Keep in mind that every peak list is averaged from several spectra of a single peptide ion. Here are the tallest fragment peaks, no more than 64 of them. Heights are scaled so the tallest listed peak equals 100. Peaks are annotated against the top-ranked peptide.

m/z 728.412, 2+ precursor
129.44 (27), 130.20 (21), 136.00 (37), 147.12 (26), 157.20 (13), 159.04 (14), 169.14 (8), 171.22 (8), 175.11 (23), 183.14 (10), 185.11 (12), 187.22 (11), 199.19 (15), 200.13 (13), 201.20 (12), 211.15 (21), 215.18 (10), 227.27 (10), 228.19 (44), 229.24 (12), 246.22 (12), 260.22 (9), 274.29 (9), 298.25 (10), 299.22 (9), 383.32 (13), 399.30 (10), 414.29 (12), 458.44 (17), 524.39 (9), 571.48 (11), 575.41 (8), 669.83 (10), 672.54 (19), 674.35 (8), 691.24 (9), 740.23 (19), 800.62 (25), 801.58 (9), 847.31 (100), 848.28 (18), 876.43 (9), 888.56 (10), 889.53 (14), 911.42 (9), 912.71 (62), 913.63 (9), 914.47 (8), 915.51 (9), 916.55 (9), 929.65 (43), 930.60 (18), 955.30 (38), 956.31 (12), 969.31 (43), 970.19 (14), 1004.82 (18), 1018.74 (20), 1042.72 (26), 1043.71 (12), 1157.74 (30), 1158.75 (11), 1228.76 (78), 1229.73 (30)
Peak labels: 1228.76 -> y11; 228.19 -> b2; 929.65 -> y8; 1157.74 -> y10; 1229.73 -> y11 iso1; 1042.72 -> y9; 800.62 -> y7; 175.11 -> y1; 211.15 -> b2-NH3; 672.54 -> y6; 930.60 -> y8 iso1; 458.44 -> y4; 157.20 -> y1-H2O; 1043.71 -> y9 iso1; 414.29 -> b4; 571.48 -> y5; 1158.75 -> y10 iso1; 274.29 -> y2; 299.22 -> b3; 801.58 -> y7 iso1
Peptide candidates:
1. VQADIEQTLALVR (prob. 99%)
PTMs: none
Formula: C63H110N18O21
Theoretical neutral mass: 1454.8093 Da
Intensity explained: 37%
Stretches of unproven order: V1-Q2, A10-L11

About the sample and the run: The sample was sourced from Zea mays. Dissociation method: HCD. Fragment tolerance: 0.5 m/z.